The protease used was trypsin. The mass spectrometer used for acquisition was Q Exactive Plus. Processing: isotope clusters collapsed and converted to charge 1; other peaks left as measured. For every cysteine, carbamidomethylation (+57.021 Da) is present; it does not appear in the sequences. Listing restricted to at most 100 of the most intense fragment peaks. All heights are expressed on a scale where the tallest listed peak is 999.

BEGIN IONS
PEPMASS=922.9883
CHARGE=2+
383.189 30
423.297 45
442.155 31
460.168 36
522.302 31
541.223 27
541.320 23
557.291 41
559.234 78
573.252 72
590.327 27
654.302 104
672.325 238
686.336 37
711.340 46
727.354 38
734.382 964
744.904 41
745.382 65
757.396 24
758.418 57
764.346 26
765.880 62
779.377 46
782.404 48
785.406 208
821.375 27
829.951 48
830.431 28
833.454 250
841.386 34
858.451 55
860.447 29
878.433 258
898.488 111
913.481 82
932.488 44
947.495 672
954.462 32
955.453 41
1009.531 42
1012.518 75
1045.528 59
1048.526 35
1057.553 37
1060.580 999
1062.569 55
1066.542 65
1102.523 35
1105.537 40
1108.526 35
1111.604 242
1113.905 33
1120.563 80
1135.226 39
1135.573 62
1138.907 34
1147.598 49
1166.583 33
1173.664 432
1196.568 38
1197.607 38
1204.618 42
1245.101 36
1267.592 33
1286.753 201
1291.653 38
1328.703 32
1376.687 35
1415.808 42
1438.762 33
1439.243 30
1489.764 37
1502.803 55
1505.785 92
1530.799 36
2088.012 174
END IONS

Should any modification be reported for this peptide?
No, nothing to report.

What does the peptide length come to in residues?
16 residues.

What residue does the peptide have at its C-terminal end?
Arginine, written R.

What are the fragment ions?
460.17 is int(DQSE), 522.30 is y4, 541.22 is b5-H2O, 559.23 is b5, 654.30 is b6-H2O, 672.33 is b6, 734.38 is y6, 785.41 is b7, 833.45 is y7, 898.49 is b8, 947.50 is y8, 1012.52 is b9, 1060.58 is y9, 1111.60 is b10, 1173.66 is y10, 1286.75 is y11, 1415.81 is y12, 1502.80 is y13

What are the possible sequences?
* VDQSELILNVPDFVTR (firm)

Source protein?
Putative porin (SAMN05444388_11364, A0A1M5UA42), residues 536 to 551.